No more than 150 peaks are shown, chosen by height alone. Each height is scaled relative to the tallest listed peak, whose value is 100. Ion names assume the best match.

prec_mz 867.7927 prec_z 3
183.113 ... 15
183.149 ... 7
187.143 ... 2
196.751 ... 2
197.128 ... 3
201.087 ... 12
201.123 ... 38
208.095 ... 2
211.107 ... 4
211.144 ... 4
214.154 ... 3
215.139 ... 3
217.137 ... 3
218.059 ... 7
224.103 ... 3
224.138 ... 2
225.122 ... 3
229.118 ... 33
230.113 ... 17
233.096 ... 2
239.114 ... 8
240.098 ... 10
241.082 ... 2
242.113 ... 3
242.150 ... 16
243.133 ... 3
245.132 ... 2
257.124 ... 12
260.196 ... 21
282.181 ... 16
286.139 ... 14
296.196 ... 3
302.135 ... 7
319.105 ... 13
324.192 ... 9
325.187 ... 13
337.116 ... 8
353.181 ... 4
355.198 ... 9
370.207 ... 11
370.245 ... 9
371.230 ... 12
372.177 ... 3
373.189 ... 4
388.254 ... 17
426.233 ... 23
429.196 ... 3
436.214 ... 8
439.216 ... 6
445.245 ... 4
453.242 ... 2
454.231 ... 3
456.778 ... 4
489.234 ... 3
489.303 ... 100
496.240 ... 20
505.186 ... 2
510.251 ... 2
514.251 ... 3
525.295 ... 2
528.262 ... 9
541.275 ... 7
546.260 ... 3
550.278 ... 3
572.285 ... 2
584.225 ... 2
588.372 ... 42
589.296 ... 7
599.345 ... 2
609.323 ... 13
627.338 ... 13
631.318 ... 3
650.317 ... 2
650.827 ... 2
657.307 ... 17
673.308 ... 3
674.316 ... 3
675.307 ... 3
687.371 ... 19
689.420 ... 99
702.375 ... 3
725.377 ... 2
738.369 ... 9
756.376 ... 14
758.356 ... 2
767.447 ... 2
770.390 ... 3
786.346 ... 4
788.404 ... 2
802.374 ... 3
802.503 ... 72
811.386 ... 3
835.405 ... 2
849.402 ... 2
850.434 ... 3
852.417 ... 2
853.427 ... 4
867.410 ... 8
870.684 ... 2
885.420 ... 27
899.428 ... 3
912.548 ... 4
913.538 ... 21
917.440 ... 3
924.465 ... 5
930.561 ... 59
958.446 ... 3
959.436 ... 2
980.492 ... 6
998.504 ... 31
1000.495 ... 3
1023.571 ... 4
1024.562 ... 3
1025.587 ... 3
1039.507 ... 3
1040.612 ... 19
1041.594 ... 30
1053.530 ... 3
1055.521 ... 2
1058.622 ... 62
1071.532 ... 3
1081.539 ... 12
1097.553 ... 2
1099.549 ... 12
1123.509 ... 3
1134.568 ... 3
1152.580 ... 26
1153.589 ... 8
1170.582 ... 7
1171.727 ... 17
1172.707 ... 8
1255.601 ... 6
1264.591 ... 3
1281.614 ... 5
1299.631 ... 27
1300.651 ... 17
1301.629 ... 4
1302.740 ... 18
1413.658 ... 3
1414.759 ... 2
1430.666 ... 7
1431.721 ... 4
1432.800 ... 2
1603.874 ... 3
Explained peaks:
260.196 y2
388.254 y3
489.303 y4
588.372 y5
689.420 y6
802.503 y7
930.561 y8
1058.622 y9
1302.740 y11
1603.874 y14
229.118 b2
514.251 b5
627.338 b6
756.376 b7
885.420 b8
998.504 b9
1099.549 b10
1170.582 b11
1299.631 b12
1430.666 b13
370.245 y3-H2O
371.230 y3-NH3
912.548 y8-H2O
913.538 y8-NH3
456.778 y8-H2O(2+)
1040.612 y9-H2O
1041.594 y9-NH3
1414.759 y12-NH3
211.107 b2-H2O
324.192 b3-H2O
439.216 b4-H2O
496.240 b5-H2O
609.323 b6-H2O
738.369 b7-H2O
980.492 b9-H2O
1081.539 b10-H2O
1152.580 b11-H2O
1281.614 b12-H2O
201.123 a2
187.143 int. LT-CO
197.128 int. LT-H2O
201.087 int. AE
214.154 int. LQ-CO
215.139 int. LT
217.137 int. ML-CO
225.122 int. LE-H2O
230.113 int. TQ
242.150 int. LQ
243.133 int. LE
245.132 int. ML
257.124 int. QQ
286.139 int. LDG
302.135 int. TAE
370.207 int. LQQ
372.177 int. LEE
373.189 int. MLQ
429.196 int. GLEE
1153.589 b11-H2O+i
Candidates, best first:
1. EVLDGLEELTAEMLQQLTVTQIK (99%)
PTMs: none | Precursor error: -2.2 ppm | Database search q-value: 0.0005 | From protein: serine--tRNA ligase (NEMVEDRAFT_v1g239510, A7RN37) | Organism: Nematostella vectensis | Residues the ladder does not order: E1-V2, L3-G5, I22-K23

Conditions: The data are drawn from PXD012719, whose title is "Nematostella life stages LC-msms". Source organism: Nematostella vectensis. Cleavage enzyme: trypsin. Analysis was carried out on Q Exactive. Note that fragments of known charge are reported as if singly charged.